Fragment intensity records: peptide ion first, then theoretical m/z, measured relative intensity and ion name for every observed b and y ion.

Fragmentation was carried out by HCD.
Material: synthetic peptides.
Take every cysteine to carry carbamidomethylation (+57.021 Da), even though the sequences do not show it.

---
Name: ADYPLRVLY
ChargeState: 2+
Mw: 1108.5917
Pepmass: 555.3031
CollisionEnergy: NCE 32
mz: [182.081, 187.071, 350.135, 358.690, 380.739, 394.234, 462.271, 550.335, 663.419, 716.373, 760.472, 815.441, 923.535, 928.525]
rel: [0.260, 0.070, 0.020, 0.040, 0.250, 0.030, 0.040, 0.070, 0.130, 0.080, 1.000, 0.180, 0.140, 0.080]
ion: ["y1", "b2", "b3", "b6++", "y6++", "y3", "y7++", "y4", "y5", "b6", "y6", "b7", "y7", "b8"]

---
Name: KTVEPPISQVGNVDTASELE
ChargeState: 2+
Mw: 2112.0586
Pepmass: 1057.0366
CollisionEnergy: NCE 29
mz: [148.060, 230.150, 261.145, 329.218, 390.187, 458.261, 477.219, 540.308, 548.256, 555.314, 568.819, 625.841, 649.304, 652.366, 675.375, 732.888, 764.331, 765.451, 783.412, 818.931, 852.483, 862.447, 926.968, 980.541, 983.510, 1034.464, 1079.609, 1133.532, 1136.631, 1250.674, 1349.742, 1464.769]
rel: [0.150, 0.060, 0.510, 0.080, 0.050, 1.000, 0.140, 0.020, 0.060, 0.080, 0.020, 0.080, 0.060, 0.050, 0.250, 0.060, 0.030, 0.600, 0.200, 0.200, 0.160, 0.110, 0.150, 0.230, 0.090, 0.040, 0.390, 0.020, 0.090, 0.110, 0.210, 0.050]
ion: ["y1", "b2", "y2", "b3", "y3", "b4", "y4", "b10++", "y5", "b5", "b11++", "b12++", "y6", "b6", "b13++", "b14++", "y7", "b7", "b15++", "b16++", "b8", "b17++", "b18++", "b9", "b19++", "y10", "b10", "y11", "b11", "b12", "b13", "b14"]

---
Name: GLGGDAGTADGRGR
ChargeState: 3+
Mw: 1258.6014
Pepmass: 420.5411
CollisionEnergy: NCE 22
mz: [171.113, 223.135, 228.134, 395.202, 430.720, 445.263, 488.234, 516.745, 545.255]
rel: [0.080, 0.010, 0.010, 0.050, 0.080, 0.020, 0.040, 0.070, 1.000]
ion: ["b2", "y4++", "b3", "y8++", "y9++", "y4", "y10++", "y11++", "y12++"]

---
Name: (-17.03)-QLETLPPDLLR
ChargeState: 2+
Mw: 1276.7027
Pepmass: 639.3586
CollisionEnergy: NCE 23
mz: [225.123, 354.166, 355.713, 455.214, 568.298, 613.367, 710.420, 823.504, 924.551]
rel: [0.010, 0.030, 0.140, 0.220, 0.040, 0.030, 1.000, 0.040, 0.010]
ion: ["b2", "b3", "y6++", "b4", "b5", "y5", "y6", "y7", "y8"]

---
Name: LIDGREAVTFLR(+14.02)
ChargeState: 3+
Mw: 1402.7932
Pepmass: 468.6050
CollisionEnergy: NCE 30
mz: [189.135, 227.175, 302.219, 449.287, 531.806, 550.335, 589.320, 645.862, 649.403, 720.440, 755.405, 849.483]
rel: [0.110, 0.030, 0.020, 0.040, 0.380, 0.090, 1.000, 0.320, 0.020, 0.020, 0.030, 0.020]
ion: ["y1", "b2", "y2", "y3", "y9++", "y4", "y10++", "y11++", "y5", "y6", "b7", "y7"]

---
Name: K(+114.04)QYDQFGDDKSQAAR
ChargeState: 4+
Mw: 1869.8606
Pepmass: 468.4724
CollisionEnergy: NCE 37
mz: [175.119, 246.156, 317.193, 325.151, 330.693, 371.204, 388.206, 445.252, 445.720, 474.231, 532.284, 534.267, 547.765, 649.294, 660.379, 775.406, 777.353, 890.433, 947.454, 1094.522]
rel: [0.170, 0.070, 0.170, 0.020, 0.120, 0.190, 0.250, 0.230, 0.110, 0.420, 1.000, 0.120, 0.120, 0.110, 0.190, 0.120, 0.080, 0.050, 0.090, 0.010]
ion: ["y1", "y2", "y3", "b4++", "y6++", "b2", "y7++", "y4", "y8++", "y9++", "y5", "b3", "y10++", "b4", "y6", "y7", "b5", "y8", "y9", "y10"]

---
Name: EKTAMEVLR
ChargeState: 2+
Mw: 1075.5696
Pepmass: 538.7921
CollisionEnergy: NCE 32
mz: [175.119, 258.145, 288.203, 359.193, 387.271, 430.230, 474.271, 516.314, 647.354, 718.392, 819.439]
rel: [0.130, 0.110, 0.050, 0.070, 0.100, 0.020, 0.080, 0.230, 0.370, 0.490, 1.000]
ion: ["y1", "b2", "y2", "b3", "y3", "b4", "y8++", "y4", "y5", "y6", "y7"]

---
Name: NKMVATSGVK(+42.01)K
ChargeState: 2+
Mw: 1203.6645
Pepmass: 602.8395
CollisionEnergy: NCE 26
mz: [147.113, 243.145, 317.218, 374.186, 416.287, 473.254, 529.787, 544.291, 545.818, 560.340, 645.339, 661.388, 732.425, 831.493, 888.461, 962.534, 1058.566]
rel: [0.090, 0.480, 0.190, 0.490, 0.020, 0.320, 0.030, 0.110, 0.210, 0.130, 0.040, 0.270, 0.740, 0.880, 0.060, 1.000, 0.060]
ion: ["y1", "b2", "y2", "b3", "y3", "b4", "b10++", "b5", "y10++", "y5", "b6", "y6", "y7", "y8", "b9", "y9", "b10"]

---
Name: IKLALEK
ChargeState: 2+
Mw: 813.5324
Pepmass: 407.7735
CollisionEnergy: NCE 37
mz: [147.113, 242.186, 276.155, 351.231, 355.270, 389.239, 426.307, 460.277, 573.361, 701.456]
rel: [0.660, 0.130, 0.780, 0.060, 0.090, 0.610, 0.170, 0.730, 1.000, 0.400]
ion: ["y1", "b2", "y2", "y6++", "b3", "y3", "b4", "y4", "y5", "y6"]

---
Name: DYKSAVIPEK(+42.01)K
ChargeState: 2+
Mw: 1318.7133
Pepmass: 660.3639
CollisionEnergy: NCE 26
mz: [147.113, 279.098, 317.218, 407.193, 446.261, 494.225, 521.319, 543.314, 565.262, 602.850, 656.398, 664.330, 755.466, 777.414, 826.503, 913.535, 1003.509, 1041.630, 1173.615]
rel: [0.060, 0.030, 0.200, 0.080, 0.020, 0.110, 0.470, 1.000, 0.100, 0.440, 0.330, 0.170, 0.200, 0.300, 0.240, 0.730, 0.050, 0.060, 0.050]
ion: ["y1", "b2", "y2", "b3", "y3", "b4", "y9++", "y4", "b5", "y10++", "y5", "b6", "y6", "b7", "y7", "y8", "b9", "y9", "b10"]

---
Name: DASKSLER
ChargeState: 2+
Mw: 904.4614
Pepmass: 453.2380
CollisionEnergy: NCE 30
mz: [175.119, 187.071, 274.103, 304.162, 316.690, 360.206, 395.725, 402.198, 417.246, 489.230, 504.278, 602.314, 632.373, 719.405, 731.357]
rel: [0.200, 0.250, 0.040, 0.050, 0.130, 0.470, 0.340, 0.020, 0.130, 0.020, 1.000, 0.020, 0.300, 0.450, 0.010]
ion: ["y1", "b2", "b3", "y2", "y5++", "y6++", "y7++", "b4", "y3", "b5", "y4", "b6", "y5", "y6", "b7"]

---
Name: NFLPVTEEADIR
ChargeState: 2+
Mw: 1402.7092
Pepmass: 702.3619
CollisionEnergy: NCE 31
mz: [175.119, 262.119, 288.203, 375.203, 474.267, 515.264, 571.806, 603.310, 732.352, 833.400, 932.468, 1029.521, 1142.605]
rel: [0.080, 0.290, 0.240, 0.350, 0.020, 0.150, 0.060, 0.040, 0.040, 0.160, 0.090, 1.000, 0.090]
ion: ["y1", "b2", "y2", "b3", "y4", "y9++", "y10++", "y5", "y6", "y7", "y8", "y9", "y10"]

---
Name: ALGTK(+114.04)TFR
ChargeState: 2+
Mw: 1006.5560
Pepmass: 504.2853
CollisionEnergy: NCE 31
mz: [175.119, 185.128, 242.150, 322.187, 333.190, 383.714, 412.225, 423.235, 468.767, 665.373, 766.421, 823.442, 936.526]
rel: [0.050, 0.150, 0.030, 0.040, 0.030, 0.090, 0.110, 0.130, 0.100, 0.150, 0.120, 1.000, 0.030]
ion: ["y1", "b2", "b3", "y2", "y4++", "y5++", "y6++", "y3", "y7++", "y4", "y5", "y6", "y7"]